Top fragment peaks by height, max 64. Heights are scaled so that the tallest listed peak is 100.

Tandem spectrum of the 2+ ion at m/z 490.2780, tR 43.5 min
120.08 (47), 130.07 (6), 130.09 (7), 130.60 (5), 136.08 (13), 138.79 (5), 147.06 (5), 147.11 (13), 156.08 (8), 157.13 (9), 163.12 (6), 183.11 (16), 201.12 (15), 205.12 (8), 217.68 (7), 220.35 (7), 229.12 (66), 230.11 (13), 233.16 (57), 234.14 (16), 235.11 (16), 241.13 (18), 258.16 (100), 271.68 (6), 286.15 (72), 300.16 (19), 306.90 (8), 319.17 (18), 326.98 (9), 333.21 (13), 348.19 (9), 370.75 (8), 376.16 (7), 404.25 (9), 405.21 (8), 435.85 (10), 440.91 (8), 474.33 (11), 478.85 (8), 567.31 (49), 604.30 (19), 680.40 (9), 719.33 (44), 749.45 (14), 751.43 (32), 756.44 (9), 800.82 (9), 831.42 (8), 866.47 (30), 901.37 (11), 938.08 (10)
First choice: LDAIYAVSK
Est. probability: 99%
Other possibilities: -
Modifications: none | Error: +2.9 ppm | Explained intensity: 32% | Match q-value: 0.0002 | Neutral mass: 978.541 Da | Residues whose order the peaks leave open: none
Ion assignments: 130.09 y1-NH3, 136.08 imm Y, 147.11 y1, 201.12 a2, 229.12 b2, 234.14 y2, 300.16 b3, 333.21 y3, 348.19 int AIY, 404.25 y4, 567.31 y5, 680.40 y6, 751.43 y7, 866.47 y8

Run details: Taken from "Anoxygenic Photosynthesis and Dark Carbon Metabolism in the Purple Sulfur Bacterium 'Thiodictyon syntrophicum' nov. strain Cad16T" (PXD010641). Biological source: Candidatus Thiodictyon syntrophicum str. Cad16. Enzyme: trypsin. Acquisition: HCD on Q Exactive.